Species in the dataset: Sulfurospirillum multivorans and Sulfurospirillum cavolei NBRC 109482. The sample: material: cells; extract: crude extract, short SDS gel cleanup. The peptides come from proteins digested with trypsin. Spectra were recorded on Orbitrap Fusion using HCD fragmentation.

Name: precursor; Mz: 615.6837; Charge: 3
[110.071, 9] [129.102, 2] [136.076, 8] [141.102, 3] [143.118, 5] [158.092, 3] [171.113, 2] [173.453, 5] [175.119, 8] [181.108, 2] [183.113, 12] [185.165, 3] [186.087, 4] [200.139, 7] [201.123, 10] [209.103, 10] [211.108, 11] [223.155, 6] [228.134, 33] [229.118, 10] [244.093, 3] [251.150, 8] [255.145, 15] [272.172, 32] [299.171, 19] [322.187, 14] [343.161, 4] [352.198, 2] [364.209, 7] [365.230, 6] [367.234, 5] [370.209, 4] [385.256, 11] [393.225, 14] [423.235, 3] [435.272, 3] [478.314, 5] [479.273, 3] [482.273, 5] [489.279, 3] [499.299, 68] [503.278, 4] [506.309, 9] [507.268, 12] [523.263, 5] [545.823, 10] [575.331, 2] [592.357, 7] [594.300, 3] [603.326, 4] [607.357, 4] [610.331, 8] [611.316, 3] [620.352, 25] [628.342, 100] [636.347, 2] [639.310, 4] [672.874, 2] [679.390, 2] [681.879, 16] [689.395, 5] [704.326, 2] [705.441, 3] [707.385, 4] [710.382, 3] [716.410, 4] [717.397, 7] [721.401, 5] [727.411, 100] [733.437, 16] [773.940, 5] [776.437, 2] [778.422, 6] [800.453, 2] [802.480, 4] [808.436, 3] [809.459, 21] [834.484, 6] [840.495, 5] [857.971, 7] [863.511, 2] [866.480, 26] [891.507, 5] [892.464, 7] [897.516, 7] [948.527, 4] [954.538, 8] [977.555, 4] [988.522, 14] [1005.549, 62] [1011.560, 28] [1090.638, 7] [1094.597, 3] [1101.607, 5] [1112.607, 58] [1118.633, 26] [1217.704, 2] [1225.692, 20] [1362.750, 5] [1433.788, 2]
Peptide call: INALAHITGGGIVENLPR (very high, 99%)
Explained intensity: 87%; Bonds covered: 17 of 17; From protein: Phosphoribosylformylglycinamidine cyclo-ligase (purM, A0AA86AKT1); Protein positions: 237-254; Organism: Sulfurospirillum multivorans; Observed mass: 1844.029 Da
Fragment ions:
- imm H, 110.071
- internal GI-CO, 143.118
- y1-NH3, 158.092
- internal GI, 171.113
- y1, 175.119
- internal AH-CO, 181.108
- internal NA, 186.087
- a2, 200.139
- internal VE-CO, 201.123
- internal AH, 209.103
- b2-NH3, 211.108
- internal HI-CO, 223.155
- b2, 228.134
- internal VE, 229.118
- internal EN, 244.093
- internal HI, 251.150
- y2-NH3, 255.145
- y2, 272.172
- b3, 299.171
- internal LAH, 322.187
- internal VEN, 343.161
- internal HIT, 352.198
- y6 2+, 364.209
- internal NALA, 370.209
- y3, 385.256
- internal ALAH, 393.225
- internal AHIT, 423.235
- internal LAHI, 435.272
- y4-NH3, 482.273
- y4, 499.299
- b11 2+, 503.278
- a6, 592.357
- b6-NH3, 603.326
- y5-H2O, 610.331
- y5-NH3, 611.316
- b6, 620.352
- y5, 628.342
- y13-H2O 2+, 672.874
- y13 2+, 681.879
- a7, 705.441
- y6-NH3, 710.382
- b7-NH3, 716.410
- y14 2+, 717.397
- y6, 727.411
- b7, 733.437
- y15 2+, 773.940
- y16-H2O 2+, 800.453
- y16 2+, 809.459
- b8, 834.484
- y7, 840.495
- y17-NH3 2+, 857.971
- a9, 863.511
- y17 2+, 866.480
- b9, 891.507
- y8, 897.516
- b10, 948.527
- y9, 954.538
- a11, 977.555
- b11-NH3, 988.522
- b11, 1005.549
- y10, 1011.560
- a12, 1090.638
- y11-H2O, 1094.597
- b12-NH3, 1101.607
- y11, 1112.607
- b12, 1118.633
- b13, 1217.704
- y12, 1225.692
- y13, 1362.750
- y14, 1433.788